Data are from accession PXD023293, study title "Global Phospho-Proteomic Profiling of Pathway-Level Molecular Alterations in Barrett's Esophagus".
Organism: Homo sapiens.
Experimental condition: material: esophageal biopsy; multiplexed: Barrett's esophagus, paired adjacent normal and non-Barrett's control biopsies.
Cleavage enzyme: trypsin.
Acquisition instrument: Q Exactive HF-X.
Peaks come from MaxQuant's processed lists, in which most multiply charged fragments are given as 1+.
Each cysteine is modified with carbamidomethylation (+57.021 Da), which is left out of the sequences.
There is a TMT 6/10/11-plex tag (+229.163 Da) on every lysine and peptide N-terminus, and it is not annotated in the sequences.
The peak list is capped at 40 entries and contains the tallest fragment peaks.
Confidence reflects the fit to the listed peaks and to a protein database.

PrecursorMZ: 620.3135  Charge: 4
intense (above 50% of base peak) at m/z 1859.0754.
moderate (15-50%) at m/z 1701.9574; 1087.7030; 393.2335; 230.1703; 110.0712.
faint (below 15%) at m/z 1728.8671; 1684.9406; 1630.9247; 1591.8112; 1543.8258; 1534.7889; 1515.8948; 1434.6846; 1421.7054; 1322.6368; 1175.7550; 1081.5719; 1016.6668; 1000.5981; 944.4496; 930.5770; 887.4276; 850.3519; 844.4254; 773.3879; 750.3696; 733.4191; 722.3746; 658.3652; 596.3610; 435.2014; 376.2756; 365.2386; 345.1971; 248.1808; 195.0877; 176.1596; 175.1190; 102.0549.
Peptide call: YPMEHGIVKDWNDMER 0.99
Mods: only the fixed ones
Elemental formula: C104[13C]8H170N26[15N]2O31S2
Calculated mass: 2477.2237 Da
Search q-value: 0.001
Protein: Alpha-centractin (ACTR1A, P61163)
Fragment ions: {"110.0712": "immonium H", "230.1703": "intact tag", "393.2335": "b1", "750.3696": "b4", "1591.8112": "y11", "944.4496": "b6", "887.4276": "b5", "175.1190": "y1", "435.2014": "y3", "1421.7054": "y9", "850.3519": "y6", "1728.8671": "y12", "722.3746": "a4", "1534.7889": "y10", "365.2386": "a1", "1322.6368": "y8", "102.0549": "immonium E"}